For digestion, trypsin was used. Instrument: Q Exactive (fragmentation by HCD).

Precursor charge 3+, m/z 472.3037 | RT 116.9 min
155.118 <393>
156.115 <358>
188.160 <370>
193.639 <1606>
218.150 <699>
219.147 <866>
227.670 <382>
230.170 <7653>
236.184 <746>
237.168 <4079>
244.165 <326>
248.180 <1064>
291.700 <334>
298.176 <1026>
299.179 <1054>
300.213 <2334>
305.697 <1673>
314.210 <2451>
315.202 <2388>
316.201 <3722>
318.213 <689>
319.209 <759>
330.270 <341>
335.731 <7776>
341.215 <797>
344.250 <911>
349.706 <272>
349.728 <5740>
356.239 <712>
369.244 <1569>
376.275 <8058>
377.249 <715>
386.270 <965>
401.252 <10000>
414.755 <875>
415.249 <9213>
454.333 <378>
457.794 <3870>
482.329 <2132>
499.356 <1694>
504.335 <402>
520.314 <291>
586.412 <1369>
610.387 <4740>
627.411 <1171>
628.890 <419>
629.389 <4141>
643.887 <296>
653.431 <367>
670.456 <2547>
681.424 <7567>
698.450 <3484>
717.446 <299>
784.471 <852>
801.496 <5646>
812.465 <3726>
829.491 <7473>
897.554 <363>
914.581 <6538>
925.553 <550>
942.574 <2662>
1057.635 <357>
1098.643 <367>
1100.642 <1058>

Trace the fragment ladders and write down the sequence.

Precursor record: m/z 472.3037 | charge 3+ | neutral mass 1413.889 Da.

With water plus a proton (19.018) as the starting point, the y ladder from the C-terminus reads:
y1 376.275: +357.257 = K(+229.16)
y3 586.412: +210.137 = tentatively L/I + P, order unknown
y4 717.446: +131.034 = M
Step from the final y ion to the whole peptide (MH+): 697.45 = a gap, not read here

b ladder, starting at 1.007 for a proton, read from the N-terminus:
b1 386.270: +385.263 = R with the terminal +229.16
b2 499.356: +113.086 = L/I
b3 627.411: +128.055 = Q
b4 698.450: +71.039 = A
b5 829.491: +131.041 = M
b6 942.574: +113.083 = L/I
Between the last b ion and the whole peptide (MH+ - H2O): 454.31 = tentatively K(+229.16) + P, order unknown

Between the cleavages of b 942.574 and y 376.275, by the precursor mass: 97.05 = P

The peptide matched here is (tmt)-RIQAMIPK(tmt); its mass is calculated as 1413.890 Da. The masses do not tell L from I, so that choice is not read from the ladders.

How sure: almost certain, 99%
Peaks accounted for: 193.639: b1++ | 230.170: intact tag | 237.168: y2++ | 305.697: b3-NH3++ | 314.210: b3++ | 341.215: b4-NH3++ | 349.728: b4++ | 376.275: y1 | 386.270: b1 | 415.249: b5++ | 482.329: b2-NH3 | 499.356: b2 | 520.314: b7++ | 586.412: y3 | 610.387: b3-NH3 | 627.411: b3 | 670.456: a4 | 681.424: b4-NH3 | 698.450: b4 | 717.446: y4 | 801.496: a5 | 812.465: b5-NH3 | 829.491: b5 | 914.581: a6 | 925.553: b6-NH3 | 942.574: b6